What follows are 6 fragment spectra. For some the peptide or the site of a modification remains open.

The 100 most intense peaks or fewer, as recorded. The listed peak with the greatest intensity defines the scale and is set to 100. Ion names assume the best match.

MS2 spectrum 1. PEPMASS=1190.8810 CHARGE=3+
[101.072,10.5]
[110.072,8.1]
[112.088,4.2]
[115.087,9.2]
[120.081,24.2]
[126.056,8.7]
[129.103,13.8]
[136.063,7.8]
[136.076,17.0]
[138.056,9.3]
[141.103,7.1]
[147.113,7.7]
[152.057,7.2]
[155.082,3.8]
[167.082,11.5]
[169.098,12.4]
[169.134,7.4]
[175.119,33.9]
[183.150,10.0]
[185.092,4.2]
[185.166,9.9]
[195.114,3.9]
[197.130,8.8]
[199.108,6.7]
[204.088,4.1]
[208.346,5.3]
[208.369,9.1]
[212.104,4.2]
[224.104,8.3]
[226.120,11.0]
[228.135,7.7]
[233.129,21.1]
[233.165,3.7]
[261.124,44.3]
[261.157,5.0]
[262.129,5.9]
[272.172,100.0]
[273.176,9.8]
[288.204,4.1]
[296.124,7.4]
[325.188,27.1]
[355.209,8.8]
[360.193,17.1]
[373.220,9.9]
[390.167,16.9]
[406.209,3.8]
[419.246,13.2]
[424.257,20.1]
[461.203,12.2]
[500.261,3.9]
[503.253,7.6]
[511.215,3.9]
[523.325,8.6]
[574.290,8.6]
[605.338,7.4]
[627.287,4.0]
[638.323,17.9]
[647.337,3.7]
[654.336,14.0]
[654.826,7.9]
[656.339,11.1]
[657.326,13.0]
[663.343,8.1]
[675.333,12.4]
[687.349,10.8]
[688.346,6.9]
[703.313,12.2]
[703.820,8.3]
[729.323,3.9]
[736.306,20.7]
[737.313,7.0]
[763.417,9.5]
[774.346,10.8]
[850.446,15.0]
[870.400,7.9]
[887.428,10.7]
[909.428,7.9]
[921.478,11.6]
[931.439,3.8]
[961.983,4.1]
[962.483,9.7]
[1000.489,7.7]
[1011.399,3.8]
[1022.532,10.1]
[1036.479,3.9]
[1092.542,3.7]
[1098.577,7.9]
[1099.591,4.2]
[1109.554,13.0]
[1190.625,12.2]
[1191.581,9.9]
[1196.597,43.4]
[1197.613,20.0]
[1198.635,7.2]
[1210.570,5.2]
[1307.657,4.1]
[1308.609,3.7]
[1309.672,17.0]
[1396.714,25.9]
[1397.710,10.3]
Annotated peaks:
y_1 175.119
y_2 272.172
y_6 736.306
y_9 1011.399
y_13++ 703.313
b_2 169.098
b_4 461.203
b_5 574.290
b_6 675.333
b_10 1098.577
y_3-H3PO4 355.209
y_6-H3PO4 638.323
b_6-H2O 657.326
a_2 141.103
a_6 647.337
internal-PVQ 325.188
internal-VPY 360.193
internal-PYE 390.167
internal-PVQV 424.257
internal-PYEI 503.253
internal-PVQVV 523.325
Imm-Q 101.072
Imm-R-NH3 112.088
Imm-Y 136.076
y_2 M+1 273.176
y_13++ M+1 703.820
y_6 M+1 737.313
Proposed peptide: APYEITPVQVVPYVPSEAGS[Phospho]PPLSGSMPADT[Phospho]PR selected as M+1
Probability correct: 0.60
Competing matches: APYEITPVQVVPYVPS[Phospho]EAGSPPLSGSMPADT[Phospho]PR selected as M+1, probability 0.20; APYEITPVQVVPYVPSEAGS[Phospho]PPLSGS[Phospho]MPADTPR selected as M+1, probability 0.05
The site of the modification is ambiguous.

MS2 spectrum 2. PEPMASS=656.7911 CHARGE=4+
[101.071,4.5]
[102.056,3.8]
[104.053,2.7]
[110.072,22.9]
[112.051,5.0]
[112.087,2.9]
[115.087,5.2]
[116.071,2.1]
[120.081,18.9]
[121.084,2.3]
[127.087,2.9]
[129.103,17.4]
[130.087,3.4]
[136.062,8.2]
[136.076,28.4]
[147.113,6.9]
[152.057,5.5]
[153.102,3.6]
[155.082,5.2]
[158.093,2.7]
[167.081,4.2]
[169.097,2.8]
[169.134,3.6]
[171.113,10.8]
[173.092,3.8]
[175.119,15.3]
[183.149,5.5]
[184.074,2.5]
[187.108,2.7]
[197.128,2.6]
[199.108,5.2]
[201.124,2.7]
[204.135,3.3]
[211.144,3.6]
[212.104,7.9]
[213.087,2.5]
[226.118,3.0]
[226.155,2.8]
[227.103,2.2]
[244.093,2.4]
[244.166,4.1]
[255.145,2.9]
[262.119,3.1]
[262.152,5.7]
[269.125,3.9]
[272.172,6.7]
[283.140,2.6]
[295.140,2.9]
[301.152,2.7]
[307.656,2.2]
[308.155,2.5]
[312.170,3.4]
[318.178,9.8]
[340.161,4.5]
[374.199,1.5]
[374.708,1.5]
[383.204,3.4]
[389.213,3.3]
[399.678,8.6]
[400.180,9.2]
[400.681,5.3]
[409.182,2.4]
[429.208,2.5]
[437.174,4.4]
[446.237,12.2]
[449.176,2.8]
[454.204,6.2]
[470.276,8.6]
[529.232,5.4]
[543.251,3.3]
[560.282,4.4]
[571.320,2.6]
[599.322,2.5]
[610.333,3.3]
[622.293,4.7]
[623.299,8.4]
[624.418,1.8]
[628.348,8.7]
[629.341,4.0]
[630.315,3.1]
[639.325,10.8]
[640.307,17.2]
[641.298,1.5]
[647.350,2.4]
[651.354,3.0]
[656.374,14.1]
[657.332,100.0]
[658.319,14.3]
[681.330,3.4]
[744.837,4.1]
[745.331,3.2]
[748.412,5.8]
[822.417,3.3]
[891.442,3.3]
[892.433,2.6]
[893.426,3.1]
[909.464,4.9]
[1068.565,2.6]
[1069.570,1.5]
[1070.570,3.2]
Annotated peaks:
y_1 175.119
y_2 272.172
y_4 470.276
y_5 571.320
y_6 628.348
y_7++ 383.204
y_8 822.417
b_2 199.108
y_1-NH3 158.093
y_2-NH3 255.145
y_6-H2O 610.333
y_7-H2O++ 374.199
y_9-H2O 891.442
y_9-NH3 892.433
b_3-H2O 295.140
a_2 171.113
internal-PNG 269.125
internal-PNGDTR 641.298
Imm-M 104.053
Imm-H 110.072
Imm-R-NH3 112.087
Imm-Y 136.076
Proposed peptide: TPNGDTRPMS[Phospho]PMSYVSGHGTPTPR selected as M+1
Probability correct: 0.40
Competing matches: TPNGDTRPMSPMSY[Phospho]VSGHGTPTPR selected as M+1, probability 0.25; TPNGDTRPMSPMS[Phospho]YVSGHGTPTPR selected as M+1, probability 0.10; TPNGDT[Phospho]RPMSPMSYVSGHGTPTPR selected as M+1, probability 0.10
The site of the modification is ambiguous.

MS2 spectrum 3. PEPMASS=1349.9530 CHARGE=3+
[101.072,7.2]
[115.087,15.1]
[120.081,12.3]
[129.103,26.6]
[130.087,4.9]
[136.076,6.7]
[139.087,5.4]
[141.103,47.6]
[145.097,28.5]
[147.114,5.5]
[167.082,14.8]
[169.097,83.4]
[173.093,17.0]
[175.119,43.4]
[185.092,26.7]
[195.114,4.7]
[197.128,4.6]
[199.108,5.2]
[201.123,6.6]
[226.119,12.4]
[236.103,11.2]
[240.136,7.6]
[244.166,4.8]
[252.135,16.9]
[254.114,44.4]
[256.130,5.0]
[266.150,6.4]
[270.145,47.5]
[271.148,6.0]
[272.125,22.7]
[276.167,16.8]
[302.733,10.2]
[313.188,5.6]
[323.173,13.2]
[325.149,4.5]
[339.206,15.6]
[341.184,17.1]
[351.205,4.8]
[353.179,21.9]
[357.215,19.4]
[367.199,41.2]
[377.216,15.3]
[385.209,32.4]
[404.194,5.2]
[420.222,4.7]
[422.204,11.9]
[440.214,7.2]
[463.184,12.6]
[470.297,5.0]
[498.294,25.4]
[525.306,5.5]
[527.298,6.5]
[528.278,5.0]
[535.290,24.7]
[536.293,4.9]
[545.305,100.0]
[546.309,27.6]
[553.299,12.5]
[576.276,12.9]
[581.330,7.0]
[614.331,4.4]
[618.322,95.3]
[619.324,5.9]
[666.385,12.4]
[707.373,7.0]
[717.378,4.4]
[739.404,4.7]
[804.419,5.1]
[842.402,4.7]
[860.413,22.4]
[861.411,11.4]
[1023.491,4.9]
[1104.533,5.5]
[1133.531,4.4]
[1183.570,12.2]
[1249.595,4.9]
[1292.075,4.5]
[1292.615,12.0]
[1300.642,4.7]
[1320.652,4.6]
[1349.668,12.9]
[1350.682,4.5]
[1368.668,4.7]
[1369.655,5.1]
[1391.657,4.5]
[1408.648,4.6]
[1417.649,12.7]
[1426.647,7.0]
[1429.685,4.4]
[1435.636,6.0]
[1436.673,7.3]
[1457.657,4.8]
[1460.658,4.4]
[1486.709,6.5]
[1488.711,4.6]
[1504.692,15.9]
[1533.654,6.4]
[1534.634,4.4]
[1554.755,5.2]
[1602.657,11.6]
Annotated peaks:
y_1 175.119
y_2 276.167
y_3 377.216
y_5 545.305
b_2 173.093
b_3 270.145
b_4 341.184
y_5-H2O 527.298
y_5-NH3 528.278
y_6-H3PO4 614.331
y_16-H3PO4 1602.657
b_3-H2O 252.135
b_4-H2O 323.173
b_5-H2O 420.222
b_8-H2O 707.373
a_2 145.097
a_4 313.188
internal-APA 240.136
internal-PSS-H2O 254.114
internal-APS 256.130
internal-PAP 266.150
internal-PSS 272.125
internal-PSSI 385.209
internal-PAPSS 440.214
internal-PYSD 463.184
internal-PSSII 498.294
internal-PAPSSI 553.299
Imm-Y 136.076
b_3 M+1 271.148
y_5 M+1 546.309
Proposed peptide: TAPAPSSIITSAPYSDLTETLTKSPTSSSS[Phospho]SSTS[Phospho]PATTR selected as M+2
Probability correct: 0.35
Competing matches: TAPAPSSIITSAPYSDLTETLTKS[Phospho]PTSSSS[Phospho]SSTSPATTR selected as M+2, probability 0.15; TAPAPS[Phospho]SIITSAPYSDLTETLTKSPTSSSSSSTS[Phospho]PATTR selected as M+2, probability 0.10
The site of the modification is ambiguous.

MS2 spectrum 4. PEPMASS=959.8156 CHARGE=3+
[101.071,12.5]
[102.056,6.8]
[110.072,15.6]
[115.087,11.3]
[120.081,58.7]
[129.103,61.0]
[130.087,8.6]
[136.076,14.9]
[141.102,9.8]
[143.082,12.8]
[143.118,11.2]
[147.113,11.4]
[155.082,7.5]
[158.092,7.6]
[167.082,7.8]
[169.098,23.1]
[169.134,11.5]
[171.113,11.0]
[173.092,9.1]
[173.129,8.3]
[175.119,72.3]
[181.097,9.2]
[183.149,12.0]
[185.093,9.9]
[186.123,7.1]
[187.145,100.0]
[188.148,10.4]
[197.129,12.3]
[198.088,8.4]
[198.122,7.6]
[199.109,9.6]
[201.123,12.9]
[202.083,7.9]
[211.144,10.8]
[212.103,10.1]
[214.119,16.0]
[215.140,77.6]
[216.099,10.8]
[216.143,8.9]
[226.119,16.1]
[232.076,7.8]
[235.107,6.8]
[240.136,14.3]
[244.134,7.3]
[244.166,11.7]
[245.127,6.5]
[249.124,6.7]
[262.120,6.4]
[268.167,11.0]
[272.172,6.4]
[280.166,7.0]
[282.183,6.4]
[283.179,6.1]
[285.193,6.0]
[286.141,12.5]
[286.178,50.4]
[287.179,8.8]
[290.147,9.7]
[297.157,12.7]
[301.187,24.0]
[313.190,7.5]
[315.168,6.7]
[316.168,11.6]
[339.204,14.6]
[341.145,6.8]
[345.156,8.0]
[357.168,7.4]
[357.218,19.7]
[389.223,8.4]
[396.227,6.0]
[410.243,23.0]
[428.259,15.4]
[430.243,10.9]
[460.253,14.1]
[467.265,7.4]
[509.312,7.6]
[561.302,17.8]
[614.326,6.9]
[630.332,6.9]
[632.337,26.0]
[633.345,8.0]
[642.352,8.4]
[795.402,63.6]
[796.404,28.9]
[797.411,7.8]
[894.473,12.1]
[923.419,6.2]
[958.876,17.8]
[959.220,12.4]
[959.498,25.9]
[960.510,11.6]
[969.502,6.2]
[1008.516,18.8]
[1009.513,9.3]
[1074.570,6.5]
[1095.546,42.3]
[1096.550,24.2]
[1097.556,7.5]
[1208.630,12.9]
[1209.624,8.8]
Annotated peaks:
y_1 175.119
y_2 290.147
y_4 460.253
y_5 561.302
y_6 632.337
y_7 795.402
y_8 894.473
y_9 1008.516
y_10 1095.546
y_11 1208.630
b_2 215.140
b_3 286.178
b_4 357.218
b_7 642.352
y_1-NH3 158.092
y_6-H2O 614.326
b_2-H2O 197.129
b_3-H2O 268.167
b_4-H2O 339.204
b_5-H2O 410.243
b_6-H2O 509.312
a_2 187.145
internal-AA-CO 115.087
internal-AA 143.082
internal-AV-CO 143.118
internal-TA-H2O 155.082
internal-AV 171.113
internal-TA 173.092
internal-LS-CO 173.129
internal-PT-H2O 181.097
internal-NV-CO 186.123
internal-NT-H2O 198.088
internal-PT 199.109
internal-LS 201.123
internal-SN 202.083
internal-NV 214.119
internal-NT 216.099
internal-YA 235.107
internal-FN 262.120
internal-AVD 286.141
internal-LSN-H2O 297.157
internal-AAAV 313.190
internal-LSN 315.168
Imm-F 120.081
Imm-Y 136.076
a_2 M+1 188.148
b_2 M+1 216.143
b_3 M+1 287.179
y_6 M+1 633.345
y_7 M+1 796.404
y_7 M+2 797.411
y_9 M+1 1009.513
y_10 M+1 1096.550
y_10 M+2 1097.556
y_11 M+1 1209.624
Proposed peptide: TLAAAVDVKS[Phospho]PTAFNTLSNVYATAVDR selected as M+2
Probability correct: 0.80
Competing matches: TLAAAVDVKSPT[Phospho]AFNTLSNVYATAVDR selected as M+2, probability 0.20
The site of the modification is ambiguous.

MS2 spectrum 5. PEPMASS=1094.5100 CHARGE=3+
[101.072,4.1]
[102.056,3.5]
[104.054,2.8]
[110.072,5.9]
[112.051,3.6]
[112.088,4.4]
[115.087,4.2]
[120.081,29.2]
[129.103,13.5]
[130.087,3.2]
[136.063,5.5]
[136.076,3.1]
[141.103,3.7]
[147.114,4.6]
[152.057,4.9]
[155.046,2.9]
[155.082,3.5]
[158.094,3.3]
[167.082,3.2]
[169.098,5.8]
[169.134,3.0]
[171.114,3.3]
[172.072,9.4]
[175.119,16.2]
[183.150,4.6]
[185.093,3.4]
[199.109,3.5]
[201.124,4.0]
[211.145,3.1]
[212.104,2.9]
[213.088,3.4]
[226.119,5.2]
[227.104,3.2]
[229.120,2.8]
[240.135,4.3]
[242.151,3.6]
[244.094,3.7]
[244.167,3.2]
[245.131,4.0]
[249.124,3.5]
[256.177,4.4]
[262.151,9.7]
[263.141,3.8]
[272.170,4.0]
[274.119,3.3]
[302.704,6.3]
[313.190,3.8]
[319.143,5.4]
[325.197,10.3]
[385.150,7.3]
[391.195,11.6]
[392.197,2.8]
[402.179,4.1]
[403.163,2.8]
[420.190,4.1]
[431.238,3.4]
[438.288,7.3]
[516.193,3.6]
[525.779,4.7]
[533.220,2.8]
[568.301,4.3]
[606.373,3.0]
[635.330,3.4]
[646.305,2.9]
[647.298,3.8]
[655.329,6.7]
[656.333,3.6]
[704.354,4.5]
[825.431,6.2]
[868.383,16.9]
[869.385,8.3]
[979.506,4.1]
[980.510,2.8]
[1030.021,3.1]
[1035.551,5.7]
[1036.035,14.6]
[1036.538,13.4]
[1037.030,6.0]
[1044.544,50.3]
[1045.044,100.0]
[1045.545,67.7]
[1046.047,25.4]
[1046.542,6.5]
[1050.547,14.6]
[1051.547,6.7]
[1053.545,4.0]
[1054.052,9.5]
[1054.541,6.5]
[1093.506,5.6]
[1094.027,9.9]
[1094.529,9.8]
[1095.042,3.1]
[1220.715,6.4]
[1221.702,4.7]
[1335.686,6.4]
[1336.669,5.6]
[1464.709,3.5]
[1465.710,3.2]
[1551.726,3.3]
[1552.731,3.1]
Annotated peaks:
y_1 175.119
y_4 431.238
y_5 568.301
y_6 655.329
y_8 825.431
y_10 1050.547
y_10++ 525.779
y_13 1335.686
b_2 172.072
b_3 319.143
b_4 420.190
y_1-NH3 158.094
b_2-NH3 155.046
b_4-H2O 402.179
b_4-NH3 403.163
b_5-H2O 533.220
b_6-H2O 646.305
b_6-NH3 647.298
a_4 392.197
internal-LQA 313.190
Imm-Q 101.072
Imm-E 102.056
Imm-M 104.054
Imm-H 110.072
Imm-R-NH3 112.088
Imm-F 120.081
y_6 M+1 656.333
y_10 M+1 1051.547
Proposed peptide: GNFTMLLQAIDQENTST[Phospho]PSTPQGLSHNAAR selected as M+2
Probability correct: 0.50
Competing matches: GNFTMLLQAIDQENTS[Phospho]TPSTPQGLSHNAAR selected as M+2, probability 0.25; GNFTMLLQAIDQENT[Phospho]STPSTPQGLSHNAAR selected as M+2, probability 0.10
The site of the modification is ambiguous.

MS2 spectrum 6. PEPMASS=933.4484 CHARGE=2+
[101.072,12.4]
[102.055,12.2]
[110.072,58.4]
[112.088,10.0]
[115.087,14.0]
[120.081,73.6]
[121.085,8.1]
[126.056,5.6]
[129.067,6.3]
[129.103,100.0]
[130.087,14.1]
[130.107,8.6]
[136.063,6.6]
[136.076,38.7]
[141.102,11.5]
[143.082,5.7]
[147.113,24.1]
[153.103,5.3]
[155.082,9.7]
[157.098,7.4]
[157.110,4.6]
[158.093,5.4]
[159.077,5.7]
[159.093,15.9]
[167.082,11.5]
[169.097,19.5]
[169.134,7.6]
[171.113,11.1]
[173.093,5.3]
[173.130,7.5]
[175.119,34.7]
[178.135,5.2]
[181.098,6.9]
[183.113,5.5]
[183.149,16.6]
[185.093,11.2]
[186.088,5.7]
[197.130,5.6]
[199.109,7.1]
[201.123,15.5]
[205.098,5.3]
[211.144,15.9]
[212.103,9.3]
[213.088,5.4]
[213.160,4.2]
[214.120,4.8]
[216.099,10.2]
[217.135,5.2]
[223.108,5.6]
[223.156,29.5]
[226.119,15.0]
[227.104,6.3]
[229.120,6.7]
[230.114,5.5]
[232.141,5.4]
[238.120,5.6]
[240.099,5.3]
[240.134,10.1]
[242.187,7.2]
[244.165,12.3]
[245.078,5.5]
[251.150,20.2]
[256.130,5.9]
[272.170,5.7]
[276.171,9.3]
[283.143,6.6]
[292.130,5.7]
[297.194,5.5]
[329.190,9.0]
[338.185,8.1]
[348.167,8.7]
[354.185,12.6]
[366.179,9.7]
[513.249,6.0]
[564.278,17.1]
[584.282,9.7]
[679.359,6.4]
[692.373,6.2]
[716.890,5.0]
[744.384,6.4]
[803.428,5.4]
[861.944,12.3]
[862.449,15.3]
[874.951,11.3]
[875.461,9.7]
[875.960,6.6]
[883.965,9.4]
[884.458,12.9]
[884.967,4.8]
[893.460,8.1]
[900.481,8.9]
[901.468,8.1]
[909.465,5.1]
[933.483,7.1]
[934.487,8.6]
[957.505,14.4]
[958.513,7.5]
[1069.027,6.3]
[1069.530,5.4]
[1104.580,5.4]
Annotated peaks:
y_1 175.119
y_2 232.141
y_3 329.190
y_8 803.428
y_9 900.481
b_2 251.150
b_3 366.179
b_4 513.249
b_5 584.282
y_1-H2O 157.110
y_1-NH3 158.093
b_3-H2O 348.167
b_6-H2O 679.359
a_2 223.156
a_3 338.185
precursor-H3PO4++ 883.965
Imm-H 110.072
Imm-R-NH3 112.088
Imm-F 120.081
Imm-F M+1 121.085
Proposed peptide: HIDFALTS[Phospho]PFGGGRPGR selected as M+1
Probability correct: 0.55
Competing matches: HIDFALT[Phospho]SPFGGGRPGR selected as M+1, probability 0.35
The site of the modification is ambiguous.

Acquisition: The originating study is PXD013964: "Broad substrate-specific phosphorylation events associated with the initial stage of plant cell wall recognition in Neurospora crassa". The specimen is from Neurospora crassa. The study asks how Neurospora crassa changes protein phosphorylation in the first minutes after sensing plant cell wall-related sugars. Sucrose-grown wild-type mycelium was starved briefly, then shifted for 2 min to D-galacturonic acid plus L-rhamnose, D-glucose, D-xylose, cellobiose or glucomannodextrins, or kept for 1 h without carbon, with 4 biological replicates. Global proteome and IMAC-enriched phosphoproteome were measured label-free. Digestion protease: trypsin. Instrument of acquisition: Q Exactive.